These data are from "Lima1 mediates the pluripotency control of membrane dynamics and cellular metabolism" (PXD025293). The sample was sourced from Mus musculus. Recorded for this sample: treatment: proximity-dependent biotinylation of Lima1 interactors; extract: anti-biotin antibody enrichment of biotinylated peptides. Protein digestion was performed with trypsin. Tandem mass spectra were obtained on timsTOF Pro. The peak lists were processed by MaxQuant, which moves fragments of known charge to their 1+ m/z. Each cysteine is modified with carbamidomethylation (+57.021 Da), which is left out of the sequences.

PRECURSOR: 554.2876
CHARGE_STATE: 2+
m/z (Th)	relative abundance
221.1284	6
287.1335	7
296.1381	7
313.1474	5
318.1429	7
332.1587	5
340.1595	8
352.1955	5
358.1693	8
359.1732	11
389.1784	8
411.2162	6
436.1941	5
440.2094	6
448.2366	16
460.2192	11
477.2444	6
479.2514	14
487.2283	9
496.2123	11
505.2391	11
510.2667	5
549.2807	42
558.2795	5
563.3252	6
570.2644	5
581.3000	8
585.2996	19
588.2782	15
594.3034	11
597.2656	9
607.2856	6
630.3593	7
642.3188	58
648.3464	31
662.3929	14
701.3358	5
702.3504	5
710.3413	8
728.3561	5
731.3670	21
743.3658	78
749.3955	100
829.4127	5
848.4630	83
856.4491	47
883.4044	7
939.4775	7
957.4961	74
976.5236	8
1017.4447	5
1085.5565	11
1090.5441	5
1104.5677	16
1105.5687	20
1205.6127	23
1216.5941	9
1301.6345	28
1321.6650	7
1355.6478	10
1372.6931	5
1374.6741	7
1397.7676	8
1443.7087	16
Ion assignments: 436.19 = y3 +TCR, 549.28 = y4 +L, 648.35 = y5 +V, 749.40 = y6 +T, 848.46 = y7 +V, 976.52 = y8 +Q, 359.17 = b3 +MQV, 460.22 = b4 +T
Assignment: MQVTVLTCR, 0.99
Mods: only the fixed ones
Calculated monoisotopic mass: 1106.5576 Da
Precursor error: +2.7 ppm
Share of listed intensity explained: 28%
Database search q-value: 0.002
From protein: Proteasome assembly chaperone 1 (Psmg1, Q9JK23)
Residues: 163-171
Order not shown by the fragments: T7-R9